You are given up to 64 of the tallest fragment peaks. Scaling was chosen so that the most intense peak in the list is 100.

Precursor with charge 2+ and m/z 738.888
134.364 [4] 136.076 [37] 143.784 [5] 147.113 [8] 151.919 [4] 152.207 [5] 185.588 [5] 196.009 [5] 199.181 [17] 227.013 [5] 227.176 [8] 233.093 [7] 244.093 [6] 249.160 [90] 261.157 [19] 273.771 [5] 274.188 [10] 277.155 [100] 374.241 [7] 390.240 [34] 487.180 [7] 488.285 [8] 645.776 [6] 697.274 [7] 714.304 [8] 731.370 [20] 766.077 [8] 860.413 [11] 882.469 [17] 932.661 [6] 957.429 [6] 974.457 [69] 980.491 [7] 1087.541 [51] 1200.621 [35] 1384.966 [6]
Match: IYLINENENINK
Assignment confidence: confident
PTMs: none
Formula: C65H105N17O22
Calculated monoisotopic mass: 1475.7620 Da
Matched intensity: 82%
Bond coverage: 9 of 11
From protein: Condensin-2 complex subunit D3, putative (PBANKA_0913000, A0A509ALG6)
Species: Plasmodium berghei
Residues the ladder does not order: I1-Y2, N7-E8
Peak assignments: b2 at 277.155, a2 at 249.160, y8 at 974.457, y9 at 1087.541, imm(Y) at 136.076, y10 at 1200.621, b3 at 390.240, y6 at 731.370, y2 at 261.157, int LI-CO at 199.181, y7 at 860.413, int LI at 227.176, y4 at 488.285, y1 at 147.113, int NENE at 487.180, y3 at 374.241, y8-NH3 at 957.429, int NE at 244.093

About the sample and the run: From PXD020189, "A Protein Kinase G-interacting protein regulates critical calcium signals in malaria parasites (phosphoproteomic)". The origin of the sample is Plasmodium berghei ANKA. Protease used: trypsin. Note that the instrument was Orbitrap Fusion Lumos.